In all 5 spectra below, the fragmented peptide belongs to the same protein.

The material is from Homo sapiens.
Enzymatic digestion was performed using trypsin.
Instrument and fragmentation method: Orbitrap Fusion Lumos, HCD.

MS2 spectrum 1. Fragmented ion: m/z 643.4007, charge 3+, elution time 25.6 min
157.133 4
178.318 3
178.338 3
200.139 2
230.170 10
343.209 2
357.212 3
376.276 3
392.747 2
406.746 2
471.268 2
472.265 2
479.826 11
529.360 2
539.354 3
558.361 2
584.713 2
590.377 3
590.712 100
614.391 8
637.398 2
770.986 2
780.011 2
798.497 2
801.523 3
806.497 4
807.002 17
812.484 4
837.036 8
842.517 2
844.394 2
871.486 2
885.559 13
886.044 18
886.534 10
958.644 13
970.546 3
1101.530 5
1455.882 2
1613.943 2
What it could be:
1) SAPGGGSK[TMT6plex]VPQK[TMT6plex]K[TMT6plex] 99%
Fragment ions:
y1: 376.276
y4: 958.644
y4^2: 479.826
y5^2: 529.360
y8^2: 780.011
y10^2: 837.036
y10^3: 558.361
y11^2: 885.559
y11^3: 590.712
y12^3: 614.391
b8: 871.486
b9: 970.546
precursor-18^3: 637.398
tag ion: 230.170

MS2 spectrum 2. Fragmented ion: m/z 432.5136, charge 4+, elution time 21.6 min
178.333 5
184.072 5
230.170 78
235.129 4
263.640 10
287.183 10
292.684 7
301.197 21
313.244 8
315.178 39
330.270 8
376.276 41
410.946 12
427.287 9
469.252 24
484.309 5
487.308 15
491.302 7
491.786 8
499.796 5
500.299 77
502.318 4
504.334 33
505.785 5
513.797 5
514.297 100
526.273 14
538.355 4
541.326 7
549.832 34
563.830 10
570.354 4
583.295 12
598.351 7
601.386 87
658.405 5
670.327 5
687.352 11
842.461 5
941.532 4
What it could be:
1) RSAPGGGSK[TMT6plex]VPQK[TMT6plex] 99%
Fragment ions:
y1: 376.276
y2: 504.334
y3: 601.386
y3^2: 301.197
y9^2: 658.405
b3: 315.178
b5: 469.252
b5^2: 235.129
b6: 526.273
b6^2: 263.640
b7: 583.295
b8: 670.327
b9^2: 514.297
b10^2: 563.830
y2-17: 487.308
y3-17^2: 292.684
b9-17^2: 505.785
a3: 287.183
GSK[TMT6plex]-18 internal: 484.309
GSK[TMT6plex] internal: 502.318
tag ion: 230.170

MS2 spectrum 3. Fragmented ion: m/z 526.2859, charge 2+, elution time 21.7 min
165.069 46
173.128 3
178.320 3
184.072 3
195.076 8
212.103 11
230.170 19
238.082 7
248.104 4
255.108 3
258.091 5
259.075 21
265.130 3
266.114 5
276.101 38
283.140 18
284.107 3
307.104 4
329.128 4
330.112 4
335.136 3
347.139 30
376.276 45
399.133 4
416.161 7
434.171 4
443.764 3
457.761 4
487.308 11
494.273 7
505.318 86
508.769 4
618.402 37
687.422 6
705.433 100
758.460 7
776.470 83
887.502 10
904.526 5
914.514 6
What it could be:
1) M[Oxidation]QASIEK[TMT6plex] 99%
Fragment ions:
y1: 376.276
y2: 505.318
y3: 618.402
y4: 705.433
y5: 776.470
y6: 904.526
b2: 276.101
b3: 347.139
b4: 434.171
y2-18: 487.308
y4-18: 687.422
y5-18: 758.460
y6-17: 887.502
y6-18^2: 443.764
b2-64: 212.103
b2-18: 258.091
b2-17: 259.075
b3-64: 283.140
b3-18: 329.128
b3-17: 330.112
b4-18: 416.161
a2: 248.104
tag ion: 230.170

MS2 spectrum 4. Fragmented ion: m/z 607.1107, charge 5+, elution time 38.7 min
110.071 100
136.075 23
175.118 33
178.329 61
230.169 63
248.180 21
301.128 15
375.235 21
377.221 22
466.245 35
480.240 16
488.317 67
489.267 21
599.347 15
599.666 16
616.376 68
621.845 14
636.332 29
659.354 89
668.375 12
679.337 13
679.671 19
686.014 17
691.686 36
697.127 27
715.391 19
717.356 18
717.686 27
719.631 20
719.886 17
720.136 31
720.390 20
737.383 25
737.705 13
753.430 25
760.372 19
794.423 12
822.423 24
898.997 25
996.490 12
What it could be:
1) ADK[TMT6plex]DYHFK[TMT6plex]VDNDENEHQLSLR 99%
Fragment ions:
y1: 175.118
y3: 375.235
y4: 488.317
y5: 616.376
y6: 753.430
y6^2: 377.221
y15^3: 691.686
y16^3: 737.383
b4: 659.354
b5: 822.423
b6^2: 480.240
b12^3: 636.332
b13^3: 679.337
b14^3: 717.356
b15^3: 760.372
y5-17: 599.347
a5: 794.423
YH internal: 301.128
immonium H: 110.071
immonium Y: 136.075
tag ion: 230.169
b13^3 M+1: 679.671
b14^3 M+1: 717.686

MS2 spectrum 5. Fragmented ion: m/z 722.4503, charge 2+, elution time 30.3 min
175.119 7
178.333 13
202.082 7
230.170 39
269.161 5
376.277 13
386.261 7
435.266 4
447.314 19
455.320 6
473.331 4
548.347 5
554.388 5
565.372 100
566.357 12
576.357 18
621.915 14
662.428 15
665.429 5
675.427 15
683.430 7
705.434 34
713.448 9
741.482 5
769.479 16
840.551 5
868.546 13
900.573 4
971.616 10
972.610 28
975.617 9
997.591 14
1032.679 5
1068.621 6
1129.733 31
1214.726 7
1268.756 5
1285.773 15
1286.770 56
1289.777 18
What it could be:
1) GGSLPK[TMT6plex]VEAK[TMT6plex] 99%
Fragment ions:
y1: 376.277
y2: 447.314
y3: 576.357
y4: 675.427
y5: 1032.679
y6: 1129.733
y6^2: 565.372
y7^2: 621.915
y8^2: 665.429
b3: 202.082
b6: 769.479
b7: 868.546
b8: 997.591
b9: 1068.621
a6: 741.482
a7: 840.551
precursor-18^2: 713.448
PK[TMT6plex] internal: 455.320
PK[TMT6plex]V internal: 554.388
PK[TMT6plex]VE internal: 683.430
tag ion: 230.170

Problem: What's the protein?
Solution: Nucleophosmin (NPM1, P06748).

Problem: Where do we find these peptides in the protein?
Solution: ADKDYHFKVDNDENEHQLSLR (25-45), RSAPGGGSKVPQK (142-154), SAPGGGSKVPQKK (143-155), MQASIEK (251-257), GGSLPKVEAK (258-267).

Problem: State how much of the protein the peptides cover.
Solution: Coverage: 52 of 294 residues, 18%.